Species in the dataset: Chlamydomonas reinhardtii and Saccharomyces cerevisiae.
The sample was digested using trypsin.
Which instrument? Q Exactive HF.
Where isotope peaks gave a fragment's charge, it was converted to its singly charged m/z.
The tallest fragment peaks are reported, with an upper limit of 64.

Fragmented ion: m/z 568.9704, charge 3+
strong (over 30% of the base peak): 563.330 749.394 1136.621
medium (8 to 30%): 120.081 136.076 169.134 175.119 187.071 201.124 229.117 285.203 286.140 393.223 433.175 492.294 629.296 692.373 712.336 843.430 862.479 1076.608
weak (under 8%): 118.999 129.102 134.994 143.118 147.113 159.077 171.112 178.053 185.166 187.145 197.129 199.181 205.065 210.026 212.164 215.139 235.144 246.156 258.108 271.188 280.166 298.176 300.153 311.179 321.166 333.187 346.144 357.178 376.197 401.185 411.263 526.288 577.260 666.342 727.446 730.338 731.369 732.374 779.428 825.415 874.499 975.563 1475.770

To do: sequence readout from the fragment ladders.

The precursor sits at m/z 568.9704 with charge 3+, so the neutral mass is 1703.889 Da.

y ladder (C-terminus first), start = water + proton (19.018):
y1 175.119: +156.101 = R
y2 246.156: +71.037 = A
y3 393.223: +147.067 = F
y4 492.294: +99.071 = V
y5 563.330: +71.036 = A
y6 692.373: +129.043 = E
y7 749.394: +57.021 = G
y8 862.479: +113.085 = L/I
y9 975.563: +113.084 = L/I
y10 1076.608: +101.045 = T
Mass difference, last y ion to MH+: 628.29 = an unassigned stretch

b series, read from the N-terminus, starting from a proton (1.007):
b2 229.117: +228.110 = a gap that may be D + L/I, or E + V, or M + P (this step gives no order)
b3 286.140: +57.023 = G
b4 433.175: +147.035 = M(+15.99)
b6 629.296: +196.121 = a gap that may be P + V (this step gives no order)
b7 730.338: +101.042 = T
b8 843.430: +113.092 = L/I

Sequence with mass gaps: [gap 228.110]GM[+15.9949][gap 196.121]TLLGEAVFAR. Each L may be isoleucine.

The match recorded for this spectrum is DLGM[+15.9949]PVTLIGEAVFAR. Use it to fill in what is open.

- DL: calculated 228.111, observed 228.110
- PV: calculated 196.121, observed 196.121
Whole peptide: calculated 1703.892 Da, measured 1703.889.

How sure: 99%
Identified fragments: {"120.081": "imm(F)", "143.118": "int(LG-CO)", "159.077": "int(GE-CO)", "169.134": "int(PV-CO)", "171.112": "int(LG)", "175.119": "y1", "187.071": "int(GE)", "187.145": "int(TL-CO)", "197.129": "int(PV)", "201.124": "a2", "205.065": "int(GM[+15.9949])", "215.139": "int(TL)", "229.117": "b2", "246.156": "y2", "258.108": "int(GEA)", "280.166": "int(PVT-H2O)", "286.140": "b3", "298.176": "int(PVT)", "300.153": "int(IGE)", "357.178": "int(GEAV)", "376.197": "y3-NH3", "393.223": "y3", "401.185": "int(GM[+15.9949]PV)", "411.263": "int(PVTL)", "433.175": "b4", "492.294": "y4", "563.330": "y5", "629.296": "b6", "666.342": "b7-CH4SO", "692.373": "y6", "712.336": "b7-H2O", "730.338": "b7", "732.374": "y7-NH3", "749.394": "y7", "779.428": "b8-CH4SO", "825.415": "b8-H2O", "843.430": "b8", "862.479": "y8", "975.563": "y9", "1076.608": "y10"}